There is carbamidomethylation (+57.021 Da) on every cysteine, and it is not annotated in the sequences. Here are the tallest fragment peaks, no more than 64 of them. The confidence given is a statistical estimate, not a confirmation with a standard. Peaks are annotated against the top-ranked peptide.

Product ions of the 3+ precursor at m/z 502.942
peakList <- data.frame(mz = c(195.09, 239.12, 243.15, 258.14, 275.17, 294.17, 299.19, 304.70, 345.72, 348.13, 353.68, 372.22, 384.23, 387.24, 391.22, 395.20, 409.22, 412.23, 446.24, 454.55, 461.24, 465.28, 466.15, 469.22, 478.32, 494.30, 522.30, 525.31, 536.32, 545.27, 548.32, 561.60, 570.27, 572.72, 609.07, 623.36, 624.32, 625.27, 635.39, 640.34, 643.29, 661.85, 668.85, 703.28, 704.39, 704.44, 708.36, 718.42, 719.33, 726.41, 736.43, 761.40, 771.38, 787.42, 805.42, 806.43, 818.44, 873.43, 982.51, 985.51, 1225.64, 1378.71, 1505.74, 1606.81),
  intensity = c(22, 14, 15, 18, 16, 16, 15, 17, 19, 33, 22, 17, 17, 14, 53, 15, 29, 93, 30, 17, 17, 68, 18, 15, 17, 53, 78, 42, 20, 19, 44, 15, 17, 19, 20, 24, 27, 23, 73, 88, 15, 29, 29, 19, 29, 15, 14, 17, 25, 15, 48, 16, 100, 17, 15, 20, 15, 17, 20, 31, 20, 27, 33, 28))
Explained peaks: 275.17: y(2); 412.23: y(3); 525.31: y(4); 640.34: y(5); 771.38: y(6); 985.51: y(8); 668.85: y(11)(2+); 446.24: y(11)(3+); 409.22: b(4); 522.30: b(5); 635.39: b(6); 736.43: b(7); 982.51: b(9); 258.14: y(2)-NH3; 395.20: y(3)-NH3; 391.22: b(4)-H2O; 718.42: b(7)-H2O; 494.30: a(5); 465.28: internal-LTHL
Suggested sequence: GLTHLITMDLHQK
P(correct): 0.95
Alternatives: -
Molecular formula: C66H111N19O19S
Matched intensity: 50%
Bonds covered: 9 of 12
Observed mass: 1505.804 Da
Order not fixed by the main ion series: G1-L2, T3-H4, Q12-K13

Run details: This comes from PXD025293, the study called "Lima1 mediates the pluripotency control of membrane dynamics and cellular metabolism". Species of origin: Mus musculus. Sample conditions: treatment: proximity-dependent biotinylation of Lima1 interactors; extract: anti-biotin antibody enrichment of biotinylated peptides. Protein digestion was performed with trypsin. The peptides were measured on timsTOF Pro. Processing: isotope clusters collapsed and converted to charge 1; other peaks left as measured.